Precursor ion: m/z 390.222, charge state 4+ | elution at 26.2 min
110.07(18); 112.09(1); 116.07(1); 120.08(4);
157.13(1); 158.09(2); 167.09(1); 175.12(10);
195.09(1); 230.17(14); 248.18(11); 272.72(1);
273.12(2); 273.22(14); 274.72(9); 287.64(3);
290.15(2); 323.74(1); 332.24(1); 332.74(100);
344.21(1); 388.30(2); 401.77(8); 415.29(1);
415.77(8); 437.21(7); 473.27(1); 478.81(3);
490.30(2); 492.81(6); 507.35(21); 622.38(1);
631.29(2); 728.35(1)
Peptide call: [+229.1629]-WGK[+229.1629]PGHFDR
Confidence in the match: confident, 99%
Alternative assignments: none close
Mods: a TMT 6/10/11-plex tag on the N-terminus and a TMT 6/10/11-plex tag on K3
Formula: C67[13C]8H110N18[15N]2O16
Monoisotopic mass: 1556.8618 Da
Matched intensity: 31%
Source protein: Photosystem I P700 chlorophyll a apoprotein A1 (psaA, Q31LJ0)
Observed mass: 1556.859 Da
Peak labels: 175.12 [y1] | 290.15 [y2] | 437.21 [y3] | 287.64 [y4++] | 631.29 [y5] | 728.35 [y6] | 473.27 [b2] | 415.77 [b3++] | 492.81 [b5++] | 158.09 [y1-NH3] | 273.12 [y2-NH3] | 110.07 [H immonium] | 112.09 [R-NH3 immonium] | 120.08 [F immonium] | 230.17 [tag ion]

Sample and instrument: Sample organism: Synechococcus elongatus PCC 7942 = FACHB-805. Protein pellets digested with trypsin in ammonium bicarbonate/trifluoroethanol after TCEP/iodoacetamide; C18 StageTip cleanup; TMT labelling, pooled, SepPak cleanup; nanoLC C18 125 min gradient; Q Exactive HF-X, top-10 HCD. Proteolysis: trypsin.